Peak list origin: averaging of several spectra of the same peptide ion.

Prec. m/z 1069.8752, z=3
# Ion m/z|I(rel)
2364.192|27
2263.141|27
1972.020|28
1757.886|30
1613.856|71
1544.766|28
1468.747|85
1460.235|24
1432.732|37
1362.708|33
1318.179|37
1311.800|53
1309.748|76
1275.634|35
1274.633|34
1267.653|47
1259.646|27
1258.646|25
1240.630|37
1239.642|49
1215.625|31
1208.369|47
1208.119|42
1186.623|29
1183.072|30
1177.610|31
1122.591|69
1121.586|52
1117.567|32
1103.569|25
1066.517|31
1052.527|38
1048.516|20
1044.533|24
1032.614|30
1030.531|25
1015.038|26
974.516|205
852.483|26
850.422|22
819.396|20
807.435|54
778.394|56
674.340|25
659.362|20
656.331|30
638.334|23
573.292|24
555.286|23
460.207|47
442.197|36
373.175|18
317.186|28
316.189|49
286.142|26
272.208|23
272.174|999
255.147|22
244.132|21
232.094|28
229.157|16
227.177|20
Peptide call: SSGLDLTYQTLNVKNDLSHFPVPFFDPR [0.90]
Mods: none | Elemental formula: C147H219N37O44 | Bonds covered: 10 of 27
Labelled peaks: 232.094 [b3] | 255.147 [y2-NH3] | 272.174 [y2] | 286.142 [int. GLD] | 373.175 [int. SGLD] | 442.197 [b5-H2O] | 460.207 [b5] | 555.286 [b6-H2O] | 573.292 [b6] | 656.331 [b7-H2O] | 674.340 [b7] | 778.394 [y6] | 819.396 [b8-H2O] | 974.516 [y8] | 1066.517 [b10] | 1103.569 [y9-H2O] | 1117.567 [b20++] | 1121.586 [y9] | 1122.591 [y9 13C] | 1177.610 [y20-NH3++] | 1215.625 [b22++] | 1240.630 [y10-H2O] | 1258.646 [y10] | 1259.646 [y10 13C] | 1267.653 [y21++] | 1275.634 [b12-H2O] | 1318.179 [y22++] | 1460.235 [b26-NH3++] | 1468.747 [b26++]

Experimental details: Sample: Escherichia coli. Fragmentation mode: HCD.